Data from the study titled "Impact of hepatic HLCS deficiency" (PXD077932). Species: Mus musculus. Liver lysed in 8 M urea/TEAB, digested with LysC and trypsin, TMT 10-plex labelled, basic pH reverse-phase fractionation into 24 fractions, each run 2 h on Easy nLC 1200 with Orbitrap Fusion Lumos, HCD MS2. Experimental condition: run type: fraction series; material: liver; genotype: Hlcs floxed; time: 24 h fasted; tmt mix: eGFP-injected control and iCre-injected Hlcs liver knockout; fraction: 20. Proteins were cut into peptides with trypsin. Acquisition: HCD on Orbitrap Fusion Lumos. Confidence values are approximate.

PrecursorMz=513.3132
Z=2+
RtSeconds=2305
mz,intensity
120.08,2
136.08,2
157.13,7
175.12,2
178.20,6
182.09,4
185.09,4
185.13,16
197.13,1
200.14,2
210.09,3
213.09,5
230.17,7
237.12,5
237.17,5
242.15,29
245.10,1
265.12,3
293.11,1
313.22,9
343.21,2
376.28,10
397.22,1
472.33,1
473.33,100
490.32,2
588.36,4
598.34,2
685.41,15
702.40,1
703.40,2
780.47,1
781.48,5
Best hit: LAGVPDPK[TMT6plex]
Confidence: secure, 99%
Calculated monoisotopic mass: 1024.6120 Da; Share of listed intensity explained: 77%; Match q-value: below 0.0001; Source protein: Glycerol-3-phosphate phosphatase (Pgp, Q8CHP8); Protein positions: 113-120; Taxon: Mus musculus
Marked peaks:
157.13  a2
185.09  int PD-CO
185.13  b2
197.13  int VP
213.09  int PD
230.17  whole tag
242.15  b3
343.21  y4++
376.28  y1
473.33  y2
588.36  y3
685.41  y4